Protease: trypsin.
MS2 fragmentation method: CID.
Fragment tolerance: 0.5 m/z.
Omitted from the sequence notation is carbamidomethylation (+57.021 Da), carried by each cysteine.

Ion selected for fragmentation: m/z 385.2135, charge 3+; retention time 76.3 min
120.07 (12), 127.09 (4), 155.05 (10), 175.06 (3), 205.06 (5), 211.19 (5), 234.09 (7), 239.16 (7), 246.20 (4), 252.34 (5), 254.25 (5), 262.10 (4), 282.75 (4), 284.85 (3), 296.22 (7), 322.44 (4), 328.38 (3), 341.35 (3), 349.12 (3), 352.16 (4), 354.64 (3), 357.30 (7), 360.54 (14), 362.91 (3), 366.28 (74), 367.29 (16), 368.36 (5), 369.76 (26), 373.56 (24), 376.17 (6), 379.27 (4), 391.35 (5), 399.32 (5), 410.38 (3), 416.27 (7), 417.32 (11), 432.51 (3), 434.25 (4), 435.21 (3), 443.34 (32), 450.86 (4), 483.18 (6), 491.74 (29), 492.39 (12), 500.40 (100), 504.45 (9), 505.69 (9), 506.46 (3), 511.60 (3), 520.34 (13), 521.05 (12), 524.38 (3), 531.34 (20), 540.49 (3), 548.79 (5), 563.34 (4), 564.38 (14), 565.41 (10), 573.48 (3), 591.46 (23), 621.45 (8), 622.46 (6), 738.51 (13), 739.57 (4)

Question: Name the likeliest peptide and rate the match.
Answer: GPNFFSLHVK[Label:13C(6)15N(2)]
Chance of being right: 99%

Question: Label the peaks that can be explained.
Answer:
y(8)++ or b(9)++	500.40
y(9)+++	366.28
y(7)++	443.34
y(6)++	369.76
y(5)	591.46
y(6)	738.51
imm(F)	120.07
y(1) or b(2)	155.05
y(4)	504.45
b(4)	416.27
y(3)	391.35
y(2)	254.25
b(5)	563.34
y(6) 13C	739.57
b(8)++	450.86

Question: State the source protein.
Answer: Ferritin/DPS domain-containing protein (NWMN_2043, A0A0H3KI14), residues 34 to 43.